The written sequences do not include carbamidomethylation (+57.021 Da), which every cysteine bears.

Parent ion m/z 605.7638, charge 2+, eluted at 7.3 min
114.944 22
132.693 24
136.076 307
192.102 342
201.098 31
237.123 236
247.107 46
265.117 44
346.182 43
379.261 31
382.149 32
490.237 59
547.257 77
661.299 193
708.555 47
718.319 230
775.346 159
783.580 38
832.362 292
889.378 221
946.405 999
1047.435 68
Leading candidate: YTGGGGGGGGGSGGGR
Conf.: firm, 99%
Other candidates: none found
Elemental formula: C46H71N19O20 | Precursor mass error: +0.6 ppm | Share of listed intensity explained: 82% | Bond coverage: 9 of 15 | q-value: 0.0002 | Protein match: Pupal cuticle protein 20 isoform X1 (726950, A0A7M7FZH1) | Protein positions: 230-245 | Neutral mass: 1209.513 Da
Peak labels: y4 at 346.182; y6 at 490.237; y7 at 547.257; y9 at 661.299; y10 at 718.319; y11 at 775.346; y12 at 832.362; y13 at 889.378; y14 at 946.405; b2 at 265.117; b2-18 at 247.107; a2 at 237.123; immonium Y at 136.076

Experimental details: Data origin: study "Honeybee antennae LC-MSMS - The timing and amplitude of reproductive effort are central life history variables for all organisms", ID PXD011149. The material is from Apis mellifera. The digestion used trypsin. Recorded on Q Exactive.